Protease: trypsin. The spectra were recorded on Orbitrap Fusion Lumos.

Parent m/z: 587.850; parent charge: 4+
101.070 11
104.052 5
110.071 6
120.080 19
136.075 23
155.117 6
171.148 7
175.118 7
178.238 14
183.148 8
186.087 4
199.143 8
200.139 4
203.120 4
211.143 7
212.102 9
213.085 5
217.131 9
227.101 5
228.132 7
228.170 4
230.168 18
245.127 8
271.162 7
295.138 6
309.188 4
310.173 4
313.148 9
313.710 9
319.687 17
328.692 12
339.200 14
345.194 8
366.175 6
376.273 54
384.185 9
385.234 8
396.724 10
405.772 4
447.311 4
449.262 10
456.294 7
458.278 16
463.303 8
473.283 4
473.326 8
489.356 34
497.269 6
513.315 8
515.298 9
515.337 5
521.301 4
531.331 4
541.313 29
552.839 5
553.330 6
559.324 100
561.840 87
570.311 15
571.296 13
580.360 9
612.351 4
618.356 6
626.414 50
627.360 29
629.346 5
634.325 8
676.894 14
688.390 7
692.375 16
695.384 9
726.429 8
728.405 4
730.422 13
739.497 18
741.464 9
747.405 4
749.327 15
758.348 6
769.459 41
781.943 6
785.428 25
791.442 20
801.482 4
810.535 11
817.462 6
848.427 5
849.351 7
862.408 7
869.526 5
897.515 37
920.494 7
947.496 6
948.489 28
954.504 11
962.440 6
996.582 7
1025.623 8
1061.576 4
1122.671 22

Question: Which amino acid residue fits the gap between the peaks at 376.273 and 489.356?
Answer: Gap: 113.083 | Match: leucine or isoleucine (L/I) | Residue mass: 113.084

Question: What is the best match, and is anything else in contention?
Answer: (tmt)-DITPLQVVMPNTALHLK(tmt)
Conf.: confident

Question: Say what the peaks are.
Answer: y1+ at 376.273, y2+ at 489.356, y3+ at 626.414, y3++ at 313.710, y4+ at 739.497, y5+ at 810.535, y5++ at 405.772, y6++ at 456.294, y7+ at 1025.623, y7++ at 513.315, y8+ at 1122.671, y8++ at 561.840, y9++ at 627.360, y10++ at 676.894, y11++ at 726.429, b1+ at 345.194, b2+ at 458.278, b3+ at 559.324, b5+ at 769.459, b6+ at 897.515, b7+ at 996.582, y8-H2O++ at 552.839, y8-NH3++ at 553.330, y9-H2O++ at 618.356, y12-NH3++ at 781.943, b3-H2O+ at 541.313, a3+ at 531.331, a5+ at 741.464, a6+ at 869.526, int(VV-CO) at 171.148, int(PL-CO) at 183.148, int(VV) at 199.143, int(QV-CO) at 200.139, int(PL) at 211.143, int(PN) at 212.102, int(QV) at 228.132, int(PNT-H2O) at 295.138, int(PNT) at 313.148, int(PLQ) at 339.200, int(PNTA) at 384.185, int(PNTAL) at 497.269, int(PNTALH) at 634.325, Q immonium at 101.070, M immonium at 104.052, H immonium at 110.071, whole tag at 230.168

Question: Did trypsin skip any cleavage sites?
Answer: No.

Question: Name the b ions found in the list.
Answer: b1, b2, b3, b5, b6 and b7.